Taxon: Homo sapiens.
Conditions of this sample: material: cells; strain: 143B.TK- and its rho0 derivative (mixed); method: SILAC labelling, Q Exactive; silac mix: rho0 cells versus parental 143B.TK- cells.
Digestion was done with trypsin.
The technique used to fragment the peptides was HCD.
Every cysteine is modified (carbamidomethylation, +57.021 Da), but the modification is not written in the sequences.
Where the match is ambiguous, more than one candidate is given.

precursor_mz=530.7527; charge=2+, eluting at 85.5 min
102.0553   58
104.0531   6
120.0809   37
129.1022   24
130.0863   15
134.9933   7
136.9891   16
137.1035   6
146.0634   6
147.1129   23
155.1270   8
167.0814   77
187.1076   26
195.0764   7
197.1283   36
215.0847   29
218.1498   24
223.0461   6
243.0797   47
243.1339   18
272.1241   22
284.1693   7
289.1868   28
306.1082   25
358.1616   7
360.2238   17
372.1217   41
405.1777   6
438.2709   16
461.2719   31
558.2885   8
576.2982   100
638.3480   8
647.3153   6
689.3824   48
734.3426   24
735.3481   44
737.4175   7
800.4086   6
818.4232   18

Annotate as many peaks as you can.
m/z 102.0553: imm E
m/z 104.0531: imm M
m/z 129.1022: y1-H2O
m/z 130.0863: y1-NH3
m/z 147.1129: y1
m/z 215.0847: a2
m/z 218.1498: y2
m/z 243.0797: b2
m/z 243.1339: int EL
m/z 289.1868: y3
m/z 358.1616: int ELD
m/z 360.2238: y4
m/z 372.1217: b3
m/z 461.2719: y5
m/z 558.2885: y6-H2O
m/z 576.2982: y6
m/z 689.3824: y7
m/z 800.4086: y8-H2O
m/z 818.4232: y8

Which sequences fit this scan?
* (pyro)-QMELDTAAAK | almost certain

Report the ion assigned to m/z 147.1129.
The peak at m/z 147.1129 comes from y1, that is, the last residue (K), charge 1+.

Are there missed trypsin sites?
Zero missed sites.